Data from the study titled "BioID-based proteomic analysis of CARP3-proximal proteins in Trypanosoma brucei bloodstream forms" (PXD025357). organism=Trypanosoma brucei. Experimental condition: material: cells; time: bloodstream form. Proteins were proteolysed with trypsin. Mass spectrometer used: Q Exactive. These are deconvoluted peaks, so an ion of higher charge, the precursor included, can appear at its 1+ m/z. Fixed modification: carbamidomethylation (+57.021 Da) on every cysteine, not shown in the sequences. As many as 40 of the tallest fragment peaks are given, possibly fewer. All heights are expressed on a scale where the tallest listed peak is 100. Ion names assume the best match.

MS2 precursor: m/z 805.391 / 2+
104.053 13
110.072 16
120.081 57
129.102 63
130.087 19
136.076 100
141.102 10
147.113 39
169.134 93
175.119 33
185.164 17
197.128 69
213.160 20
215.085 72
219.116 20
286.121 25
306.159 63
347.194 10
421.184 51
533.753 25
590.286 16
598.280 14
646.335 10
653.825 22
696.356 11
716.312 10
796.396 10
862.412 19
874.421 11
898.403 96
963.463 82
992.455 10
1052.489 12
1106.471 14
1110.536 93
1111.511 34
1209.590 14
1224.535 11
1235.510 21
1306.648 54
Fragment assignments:
* 147.113 = y1 +K
* 347.194 = y3 +AE
* 646.335 = y6 +EGI
* 862.412 = y8 +TD
* 963.463 = y9 +T
* 1110.536 = y10 +F
* 1209.590 = y11 +V
* 1306.648 = y12 +P
* 653.825 = y12²⁺
* 129.102 = y1-H2O
* 130.087 = y1-NH3
* 215.085 = b2-H2O
* 286.121 = b3-H2O
* 796.396 = precursor-H2O²⁺
* 104.053 = imm M
* 120.081 = imm F
First choice: MTAPVFTTDEGIAEK
Reliability: high, 99%
Mods: none
Intensity explained: 44%
Bond coverage: 8 of 14
Protein match: PSP1 C-terminal domain-containing protein (Tb11.01.6380, Q381W0)
Residues: 31-45
Organism: Trypanosoma brucei
Neutral mass: 1608.767 Da